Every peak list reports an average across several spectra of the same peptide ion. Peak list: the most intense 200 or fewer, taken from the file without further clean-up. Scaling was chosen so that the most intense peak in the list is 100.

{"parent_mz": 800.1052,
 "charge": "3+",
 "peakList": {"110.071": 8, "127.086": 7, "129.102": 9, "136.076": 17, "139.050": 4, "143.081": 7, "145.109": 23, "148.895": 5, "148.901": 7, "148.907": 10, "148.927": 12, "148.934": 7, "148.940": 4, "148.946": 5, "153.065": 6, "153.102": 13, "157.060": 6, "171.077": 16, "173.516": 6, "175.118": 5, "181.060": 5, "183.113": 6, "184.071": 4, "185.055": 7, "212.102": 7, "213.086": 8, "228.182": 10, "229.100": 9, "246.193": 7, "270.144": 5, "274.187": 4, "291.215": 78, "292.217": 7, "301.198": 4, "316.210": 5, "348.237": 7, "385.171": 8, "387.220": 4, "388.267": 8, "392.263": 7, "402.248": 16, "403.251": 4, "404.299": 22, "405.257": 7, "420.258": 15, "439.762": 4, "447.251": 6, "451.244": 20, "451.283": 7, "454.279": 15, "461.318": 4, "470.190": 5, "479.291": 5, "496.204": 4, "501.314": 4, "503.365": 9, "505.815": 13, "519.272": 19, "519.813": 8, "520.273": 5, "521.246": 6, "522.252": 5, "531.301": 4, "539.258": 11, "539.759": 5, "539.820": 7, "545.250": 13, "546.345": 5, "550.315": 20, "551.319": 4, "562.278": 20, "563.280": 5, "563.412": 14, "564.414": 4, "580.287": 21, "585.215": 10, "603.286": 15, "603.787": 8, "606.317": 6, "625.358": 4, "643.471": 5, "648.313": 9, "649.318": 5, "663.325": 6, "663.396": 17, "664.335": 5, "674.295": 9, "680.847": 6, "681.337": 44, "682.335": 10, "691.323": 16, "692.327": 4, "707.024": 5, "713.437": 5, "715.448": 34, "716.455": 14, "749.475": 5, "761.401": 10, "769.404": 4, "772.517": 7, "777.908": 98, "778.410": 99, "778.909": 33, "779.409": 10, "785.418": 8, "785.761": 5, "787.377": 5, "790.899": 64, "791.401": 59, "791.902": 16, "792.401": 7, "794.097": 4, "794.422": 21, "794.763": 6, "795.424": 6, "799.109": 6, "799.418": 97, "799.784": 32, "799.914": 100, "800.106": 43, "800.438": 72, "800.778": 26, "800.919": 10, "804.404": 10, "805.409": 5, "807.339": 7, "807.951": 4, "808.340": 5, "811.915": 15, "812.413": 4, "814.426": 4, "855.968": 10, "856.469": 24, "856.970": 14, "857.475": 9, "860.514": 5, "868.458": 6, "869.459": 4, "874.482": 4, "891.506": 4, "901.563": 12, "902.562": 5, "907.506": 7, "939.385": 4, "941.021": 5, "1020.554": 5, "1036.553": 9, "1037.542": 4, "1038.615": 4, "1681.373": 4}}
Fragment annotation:
291.215 y1 +K[iTRAQ4plex]
451.244 y2 +C[Carbamidomethyl]
550.315 y3 +V
663.396 y4 +L
891.506 y6 +DI
1020.554 y7 +E
680.847 y10++ +PNE
643.471 b3 +[iTRAQ4plex]-K[iTRAQ4plex]LL
772.517 b4 +E
901.563 b5 +E
451.283 b5++
1038.615 b6 +H
519.813 b6++
625.358 b8++ +PN
811.915 b11++ +EED
868.458 b12++ +I
274.187 y1-NH3
874.482 y6-NH3
794.097 parent-H2O+++
794.422 parent-NH3+++
800.106 parent+++
470.190 PNEE internal
585.215 PNEED internal
110.071 H immonium
145.109 whole tag
292.217 y1 13C
551.319 y3 13C
794.763 parent-NH3+++ 13C
800.438 parent+++ 13C
800.778 parent+++ 13C2
812.413 b11++ 13C
902.562 b5 13C
Ranking: {"[iTRAQ4plex]-K[iTRAQ4plex]LLEEHPNEEDILVC[Carbamidomethyl]K[iTRAQ4plex]": "99%"}
Modified residues: an iTRAQ 4-plex tag on the N-terminus, an iTRAQ 4-plex tag on K1, carbamidomethylation on C15 and an iTRAQ 4-plex tag on K16
Bonds covered: 12 of 15
Residues the ladder does not order: K1-L3, P7-N8

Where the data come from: The specimen is from Plasmodium falciparum. The fragmentation method was HCD.